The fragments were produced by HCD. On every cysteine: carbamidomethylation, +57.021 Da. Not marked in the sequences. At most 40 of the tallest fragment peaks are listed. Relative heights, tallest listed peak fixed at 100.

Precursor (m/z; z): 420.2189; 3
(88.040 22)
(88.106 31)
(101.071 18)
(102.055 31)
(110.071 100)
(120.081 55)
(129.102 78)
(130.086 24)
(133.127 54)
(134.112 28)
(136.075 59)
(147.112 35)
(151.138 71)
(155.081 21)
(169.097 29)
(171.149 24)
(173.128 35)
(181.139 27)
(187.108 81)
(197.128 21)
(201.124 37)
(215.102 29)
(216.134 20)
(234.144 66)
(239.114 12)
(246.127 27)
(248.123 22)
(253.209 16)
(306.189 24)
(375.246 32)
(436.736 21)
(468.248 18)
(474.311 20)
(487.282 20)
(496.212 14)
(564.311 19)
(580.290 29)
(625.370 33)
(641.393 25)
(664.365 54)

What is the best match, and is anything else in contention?
VDATHAPVYASK
Probability correct: 0.99

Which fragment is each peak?
110.071 [H immonium]; 187.108 [a2]; 129.102 [y1-H2O]; 234.144 [y2]; 136.075 [Y immonium]; 664.365 [y6]; 147.112 [y1]; 215.102 [b2]; 580.290 [y11++]; 130.086 [y1-NH3]; 88.040 [D immonium]; 436.736 [y8++]; 216.134 [y2-H2O]; 468.248 [y4]

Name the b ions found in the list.
b2.

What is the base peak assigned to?
At m/z 110.071 the ion is H immonium, which denotes the immonium ion of histidine.

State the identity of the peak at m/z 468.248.
At m/z 468.248 the ion is y4, which denotes the last 4 residues (YASK), charge 1+.